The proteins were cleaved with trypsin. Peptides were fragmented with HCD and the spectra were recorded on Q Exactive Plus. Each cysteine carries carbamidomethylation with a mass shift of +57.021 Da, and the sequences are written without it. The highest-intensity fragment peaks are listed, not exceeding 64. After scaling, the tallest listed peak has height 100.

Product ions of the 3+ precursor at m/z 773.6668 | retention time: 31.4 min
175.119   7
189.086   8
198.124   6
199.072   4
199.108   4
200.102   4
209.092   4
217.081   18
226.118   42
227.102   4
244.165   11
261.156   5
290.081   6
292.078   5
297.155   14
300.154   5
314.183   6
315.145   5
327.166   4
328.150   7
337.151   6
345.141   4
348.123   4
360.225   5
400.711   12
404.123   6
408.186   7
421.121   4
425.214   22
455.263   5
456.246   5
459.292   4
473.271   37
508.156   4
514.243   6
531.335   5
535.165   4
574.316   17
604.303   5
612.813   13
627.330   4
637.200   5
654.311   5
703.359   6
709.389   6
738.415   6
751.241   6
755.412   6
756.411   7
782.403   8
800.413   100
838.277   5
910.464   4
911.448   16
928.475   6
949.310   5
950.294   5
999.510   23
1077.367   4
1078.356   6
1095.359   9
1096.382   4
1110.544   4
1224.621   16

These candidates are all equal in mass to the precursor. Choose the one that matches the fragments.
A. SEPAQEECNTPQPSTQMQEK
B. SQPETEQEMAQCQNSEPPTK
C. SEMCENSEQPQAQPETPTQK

Answer: C, SEMCENSEQPQAQPETPTQK. Match counts for b and y ions: 1 for A, 0 for B and 16 for C.

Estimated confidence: 99%
Fragment matches: 800.41 [y7], 226.12 [internal-QP], 473.27 [y4], 999.51 [y9], 425.21 [internal-QPQA], 217.08 [b2], 574.32 [y5], 911.45 [y8-NH3], 1224.62 [y11], 297.16 [internal-PQA], 612.81 [y11^2], 400.71 [y7^2], 1095.36 [b9], 782.40 [y7-H2O], 189.09 [a2], 328.15 [internal-PET], 703.36 [y6], 404.12 [internal-CEN], 751.24 [b6], 290.08 [internal-CE], 1078.36 [b9-NH3], 198.12 [internal-QP-CO], 928.48 [y8], 455.26 [y4-H2O], 292.08 [internal-MC], 949.31 [b8-H2O], 456.25 [y4-NH3], 637.20 [b5], 838.28 [b7], 300.15 [internal-TPT], 654.31 [internal-PETPTQ], 604.30 [y11-NH3^2], 950.29 [b8-NH3], 910.46 [y8-H2O], 348.12 [b3], 200.10 [internal-QA], 345.14 [internal-SEQ], 227.10 [internal-PE], 209.09 [internal-PE-H2O], 199.11 [internal-TP], 1077.37 [b9-H2O], 1110.54 [y10-NH3], 535.17 [internal-MCEN], 421.12 [internal-EMC], 199.07 [b2-H2O], 508.16 [b4], 327.17 [internal-PTQ]